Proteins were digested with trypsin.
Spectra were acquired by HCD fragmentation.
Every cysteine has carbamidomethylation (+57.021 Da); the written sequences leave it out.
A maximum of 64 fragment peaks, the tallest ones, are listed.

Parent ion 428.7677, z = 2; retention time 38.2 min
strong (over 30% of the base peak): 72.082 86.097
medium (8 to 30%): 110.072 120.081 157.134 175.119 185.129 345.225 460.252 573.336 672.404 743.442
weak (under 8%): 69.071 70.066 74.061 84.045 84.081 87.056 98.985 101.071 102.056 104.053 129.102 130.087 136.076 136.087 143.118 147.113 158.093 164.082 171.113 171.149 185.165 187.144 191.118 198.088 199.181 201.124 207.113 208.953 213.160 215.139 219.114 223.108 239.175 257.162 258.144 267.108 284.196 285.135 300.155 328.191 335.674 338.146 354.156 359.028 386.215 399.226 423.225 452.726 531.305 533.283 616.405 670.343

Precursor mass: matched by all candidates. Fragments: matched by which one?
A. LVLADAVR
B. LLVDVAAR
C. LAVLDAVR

C

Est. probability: 0.99
Identified fragments: imm(V) at 72.08, imm(L/I) at 86.10, internal AV-CO at 143.12, a2 at 157.13, y1-NH3 at 158.09, internal AV at 171.11, y1 at 175.12, b2 at 185.13, internal VL-CO at 185.17, internal VL at 213.16, y2-NH3 at 257.16, b3 at 284.20, internal LDA at 300.16, y6-NH3 2+ at 328.19, y3 at 345.23, internal AVLD at 399.23, y4 at 460.25, y5 at 573.34, y6 at 672.40, y7 at 743.44